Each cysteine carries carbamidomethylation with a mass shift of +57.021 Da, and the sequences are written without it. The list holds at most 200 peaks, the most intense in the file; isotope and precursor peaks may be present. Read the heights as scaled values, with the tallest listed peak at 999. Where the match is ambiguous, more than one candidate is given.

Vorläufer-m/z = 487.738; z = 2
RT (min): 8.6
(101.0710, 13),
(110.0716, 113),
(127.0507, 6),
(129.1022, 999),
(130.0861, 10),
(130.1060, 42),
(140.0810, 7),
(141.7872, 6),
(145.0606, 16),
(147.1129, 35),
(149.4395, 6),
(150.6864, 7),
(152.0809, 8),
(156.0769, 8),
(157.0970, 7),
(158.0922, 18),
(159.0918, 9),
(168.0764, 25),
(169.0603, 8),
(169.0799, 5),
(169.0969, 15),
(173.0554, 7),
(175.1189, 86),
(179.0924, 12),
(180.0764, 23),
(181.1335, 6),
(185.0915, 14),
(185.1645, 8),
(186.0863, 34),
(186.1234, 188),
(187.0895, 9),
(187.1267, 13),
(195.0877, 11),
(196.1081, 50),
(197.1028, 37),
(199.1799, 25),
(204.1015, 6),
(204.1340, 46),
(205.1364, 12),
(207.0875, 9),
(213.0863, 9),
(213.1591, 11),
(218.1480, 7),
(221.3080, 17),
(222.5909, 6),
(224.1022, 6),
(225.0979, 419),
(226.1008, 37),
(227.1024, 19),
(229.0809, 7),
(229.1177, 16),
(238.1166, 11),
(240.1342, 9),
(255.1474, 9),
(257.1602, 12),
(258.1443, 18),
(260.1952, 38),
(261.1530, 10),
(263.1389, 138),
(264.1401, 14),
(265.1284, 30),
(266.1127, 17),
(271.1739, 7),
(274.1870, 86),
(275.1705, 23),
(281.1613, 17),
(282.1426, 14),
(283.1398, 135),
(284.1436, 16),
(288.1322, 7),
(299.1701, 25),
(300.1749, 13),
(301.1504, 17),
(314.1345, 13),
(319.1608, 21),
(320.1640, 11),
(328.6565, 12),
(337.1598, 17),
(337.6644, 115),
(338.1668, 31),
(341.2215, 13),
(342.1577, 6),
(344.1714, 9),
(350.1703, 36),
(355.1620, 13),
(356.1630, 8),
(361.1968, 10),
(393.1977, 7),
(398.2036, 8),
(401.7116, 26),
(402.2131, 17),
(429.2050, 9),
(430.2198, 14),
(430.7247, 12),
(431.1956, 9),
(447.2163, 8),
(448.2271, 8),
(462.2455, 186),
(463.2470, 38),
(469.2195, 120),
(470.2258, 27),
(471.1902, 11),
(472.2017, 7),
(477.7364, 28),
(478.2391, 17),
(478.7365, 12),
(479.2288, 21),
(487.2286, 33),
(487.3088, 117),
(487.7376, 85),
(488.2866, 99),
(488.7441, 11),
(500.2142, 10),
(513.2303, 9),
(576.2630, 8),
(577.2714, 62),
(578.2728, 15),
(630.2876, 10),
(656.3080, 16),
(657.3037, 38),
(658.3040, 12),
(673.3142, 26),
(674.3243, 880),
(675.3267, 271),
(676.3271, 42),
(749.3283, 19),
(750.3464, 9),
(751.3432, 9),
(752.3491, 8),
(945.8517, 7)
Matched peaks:
* 175.1189 = y1 +R
* 361.1968 = y2 +W
* 462.2455 = y3 +T
* 577.2714 = y4 +D
* 674.3243 = y5 +P
* 337.6644 = y5 2+
* 401.7116 = y6 2+ +K
* 430.2198 = y7 2+ +G
* 173.0554 = b2 +DG
* 301.1504 = b3 +K
* 398.2036 = b4 +P
* 513.2303 = b5 +D
* 158.0922 = y1-NH3
* 344.1714 = y2-NH3
* 656.3080 = y5-H2O
* 657.3037 = y5-NH3
* 328.6565 = y5-H2O 2+
* 393.1977 = y6-NH3 2+
* 283.1398 = b3-H2O
* 145.0606 = a2
* 479.2288 = parent-NH3 2+
* 487.7376 = parent 2+
* 314.1345 = PDT internal
* 500.2142 = PDTW internal
* 159.0918 = W immonium
* 284.1436 = b3-H2O isotope
* 338.1668 = y5 2+ isotope
* 402.2131 = y6 2+ isotope
* 430.7247 = y7 2+ isotope
* 463.2470 = y3 isotope
* 578.2728 = y4 isotope
* 658.3040 = y5-NH3 isotope
* 675.3267 = y5 isotope
* 676.3271 = y5 2nd isotope
Proposed sequence: DGKPDTWR
Reliability: 99%
Modifications: none
Theoretical neutral mass: 973.4617 Da
Share of listed intensity explained: 39%
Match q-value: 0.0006
Measured neutral mass: 973.461 Da
Residues the ladder does not order: none

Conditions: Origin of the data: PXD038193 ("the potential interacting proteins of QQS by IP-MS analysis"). The analysed material came from Arabidopsis thaliana. Sample conditions: material: anthers; time: flower stage 12-15; genotype: QQS overexpression (35S:QQS-Flag); extract: anti-FLAG immunoprecipitation. enzyme=trypsin. Fragmentation: HCD; instrument: LTQ.